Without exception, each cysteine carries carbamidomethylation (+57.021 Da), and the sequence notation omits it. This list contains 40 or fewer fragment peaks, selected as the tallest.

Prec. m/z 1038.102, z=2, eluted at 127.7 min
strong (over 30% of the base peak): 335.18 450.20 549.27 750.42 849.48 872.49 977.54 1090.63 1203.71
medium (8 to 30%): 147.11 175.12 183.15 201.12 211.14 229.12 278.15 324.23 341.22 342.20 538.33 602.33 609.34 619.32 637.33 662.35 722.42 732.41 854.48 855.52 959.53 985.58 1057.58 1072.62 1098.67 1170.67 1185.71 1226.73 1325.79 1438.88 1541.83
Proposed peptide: EVLASHLVQLIPILVN(deam)GMK (prob. 99%)
Molecular formula: C95H163N23O26S
Calculated mass: 2074.1860 Da
Share of listed intensity explained: 87%
Bonds covered: 14 of 18
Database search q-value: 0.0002
Protein: Transportin-2 (Tnpo2, Q99LG2)
Taxon: Mus musculus
Assignments: y(8) 872.49; y(4) 450.20; b(11) 1203.71; b(10) 1090.63; b(7) 750.42; y(3) 335.18; b(8) 849.48; b(9) 977.54; y(5) 549.27; b(6) 637.33; y(6) 662.35; b(6)-18 619.32; y(1) 147.11; y(12) 1325.79; IP internal 211.14; LIP internal 324.23; b(2) 229.12; y(9) 985.58; b(7)-18 732.41; a(7) 722.42; a(6) 609.34; b(10)-18 1072.62; a(2) 201.12; PILVN(deam) internal 538.33; y(10) 1098.67; y(11) 1226.73; IP-28 internal 183.15; y(2) 278.15; y(13) 1438.88; b(9)-18 959.53; b(3) 342.20; LVQ internal 341.22

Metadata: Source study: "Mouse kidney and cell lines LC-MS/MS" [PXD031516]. The sample under study is from Mus musculus. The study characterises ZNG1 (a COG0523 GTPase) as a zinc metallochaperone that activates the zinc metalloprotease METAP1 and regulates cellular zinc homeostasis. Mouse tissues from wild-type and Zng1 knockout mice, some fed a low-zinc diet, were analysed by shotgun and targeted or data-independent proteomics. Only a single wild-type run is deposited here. Sample details: genotype: wild type. Cleaved with trypsin. Method used for fragmentation: HCD.